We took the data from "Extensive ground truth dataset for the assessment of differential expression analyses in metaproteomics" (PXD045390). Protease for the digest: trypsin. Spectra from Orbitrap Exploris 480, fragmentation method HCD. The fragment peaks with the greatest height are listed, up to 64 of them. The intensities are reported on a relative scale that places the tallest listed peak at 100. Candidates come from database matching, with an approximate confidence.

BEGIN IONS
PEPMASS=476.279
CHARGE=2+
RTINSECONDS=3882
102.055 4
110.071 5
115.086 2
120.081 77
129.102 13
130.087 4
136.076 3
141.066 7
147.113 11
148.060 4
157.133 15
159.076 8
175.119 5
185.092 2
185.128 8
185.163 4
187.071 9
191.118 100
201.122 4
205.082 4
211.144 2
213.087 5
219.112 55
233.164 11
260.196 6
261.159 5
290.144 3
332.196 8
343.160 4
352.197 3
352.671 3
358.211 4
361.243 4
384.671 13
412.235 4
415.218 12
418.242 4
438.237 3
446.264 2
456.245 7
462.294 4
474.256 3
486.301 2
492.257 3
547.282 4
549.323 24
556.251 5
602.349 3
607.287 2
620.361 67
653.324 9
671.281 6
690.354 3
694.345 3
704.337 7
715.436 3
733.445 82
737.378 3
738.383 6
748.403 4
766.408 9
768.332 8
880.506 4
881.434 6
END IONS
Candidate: AFLASTTIK (confidence 99%)
Intensity explained: 72%; Bond coverage: 8 of 8; Observed mass: 950.543 Da; Order not shown by the fragments: none
Ions assigned:
m/z 147.113: y1
m/z 260.196: y2
m/z 361.243: y3
m/z 462.294: y4
m/z 549.323: y5
m/z 620.361: y6
m/z 733.445: y7
m/z 880.506: y8
m/z 219.112: b2
m/z 332.196: b3
m/z 129.102: y1-H2O
m/z 130.087: y1-NH3
m/z 602.349: y6-H2O
m/z 715.436: y7-H2O
m/z 191.118: a2
m/z 141.066: internal-AS-H2O
m/z 157.133: internal-LA-CO
m/z 159.076: internal-AS
m/z 185.128: internal-LA
m/z 233.164: internal-FL-CO
m/z 261.159: internal-FL
m/z 120.081: Imm-F
Likely interfering peptide: ADITHPLGE [z=2] - y1 148.060, b2 187.071, y2 205.082, y4 415.218, y6 653.324, y7 766.408, y8 881.434